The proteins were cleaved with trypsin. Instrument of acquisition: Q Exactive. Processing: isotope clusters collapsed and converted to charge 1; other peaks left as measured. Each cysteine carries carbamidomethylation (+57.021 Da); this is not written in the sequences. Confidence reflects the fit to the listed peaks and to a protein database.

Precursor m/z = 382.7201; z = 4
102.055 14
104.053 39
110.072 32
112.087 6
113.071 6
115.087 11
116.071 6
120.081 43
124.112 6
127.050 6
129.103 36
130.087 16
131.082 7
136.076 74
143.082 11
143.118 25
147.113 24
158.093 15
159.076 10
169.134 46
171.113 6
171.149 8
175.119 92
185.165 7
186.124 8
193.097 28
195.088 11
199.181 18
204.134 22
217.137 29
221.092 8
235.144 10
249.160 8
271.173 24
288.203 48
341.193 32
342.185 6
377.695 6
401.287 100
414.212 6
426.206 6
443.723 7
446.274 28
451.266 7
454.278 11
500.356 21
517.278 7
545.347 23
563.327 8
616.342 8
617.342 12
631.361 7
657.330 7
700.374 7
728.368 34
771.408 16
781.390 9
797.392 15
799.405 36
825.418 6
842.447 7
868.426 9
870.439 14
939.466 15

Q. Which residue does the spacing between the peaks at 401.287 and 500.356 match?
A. Taking the difference yields 99.069, in agreement with valine (V), residue mass 99.068.

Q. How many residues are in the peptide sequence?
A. Residues: 14.

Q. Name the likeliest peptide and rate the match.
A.
* KRNEEAAASAVLIR	confident, 99%

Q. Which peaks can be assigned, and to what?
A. y1+ (175.119); y2+ (288.203); y3+ (401.287); y4+ (500.356); b5+ (657.330); b6+ (728.368); b7+ (799.405); b8+ (870.439); y1-NH3+ (158.093); y2-NH3+ (271.173); b7-H2O+ (781.390); b9-H2O+ (939.466); a6+ (700.374); a7+ (771.408); a8+ (842.447); imm(E) (102.055); imm(R-NH3) (112.087)

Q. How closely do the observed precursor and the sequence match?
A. The deviation from the calculated m/z of 382.7205 is -1.0 ppm.

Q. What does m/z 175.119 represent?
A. m/z 175.119 is assigned as y1+, that is, the last residue (R), charge 1+.